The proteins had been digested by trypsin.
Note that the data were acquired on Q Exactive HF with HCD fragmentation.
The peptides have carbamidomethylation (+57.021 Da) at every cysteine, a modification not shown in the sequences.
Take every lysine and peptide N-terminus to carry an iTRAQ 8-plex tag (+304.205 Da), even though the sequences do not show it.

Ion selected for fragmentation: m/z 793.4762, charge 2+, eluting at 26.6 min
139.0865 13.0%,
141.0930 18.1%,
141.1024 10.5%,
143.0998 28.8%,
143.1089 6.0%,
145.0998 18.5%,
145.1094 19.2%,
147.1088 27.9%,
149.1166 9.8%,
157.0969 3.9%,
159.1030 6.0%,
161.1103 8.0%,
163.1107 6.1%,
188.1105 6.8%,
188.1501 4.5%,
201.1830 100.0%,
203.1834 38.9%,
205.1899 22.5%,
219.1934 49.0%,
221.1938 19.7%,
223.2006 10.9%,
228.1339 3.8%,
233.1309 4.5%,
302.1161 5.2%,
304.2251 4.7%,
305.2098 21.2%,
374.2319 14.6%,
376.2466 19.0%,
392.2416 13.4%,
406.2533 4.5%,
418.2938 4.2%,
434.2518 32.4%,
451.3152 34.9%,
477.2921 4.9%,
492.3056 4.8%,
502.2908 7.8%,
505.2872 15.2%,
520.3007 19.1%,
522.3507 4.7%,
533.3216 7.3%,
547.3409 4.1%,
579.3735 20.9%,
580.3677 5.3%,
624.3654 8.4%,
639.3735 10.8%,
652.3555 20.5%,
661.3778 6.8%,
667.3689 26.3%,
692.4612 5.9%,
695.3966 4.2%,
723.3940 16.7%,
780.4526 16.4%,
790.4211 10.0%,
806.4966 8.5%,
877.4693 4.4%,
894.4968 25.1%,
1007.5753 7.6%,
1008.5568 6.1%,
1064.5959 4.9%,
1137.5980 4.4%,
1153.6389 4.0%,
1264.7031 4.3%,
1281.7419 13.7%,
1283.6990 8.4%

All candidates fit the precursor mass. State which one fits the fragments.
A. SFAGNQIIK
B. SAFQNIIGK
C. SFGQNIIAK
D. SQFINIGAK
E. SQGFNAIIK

Answer: D, SQFINIGAK.

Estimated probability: 99%
Marked peaks: intact tag (305.2098), b1 (392.2416), y1 (451.3152), a2 (492.3056), b2-H2O (502.2908), b2 (520.3007), y2 (522.3507), y3 (579.3735), a3 (639.3735), b3 (667.3689), y4 (692.4612), b4 (780.4526), y5 (806.4966), b5-NH3 (877.4693), b5 (894.4968), b6 (1007.5753), b7 (1064.5959)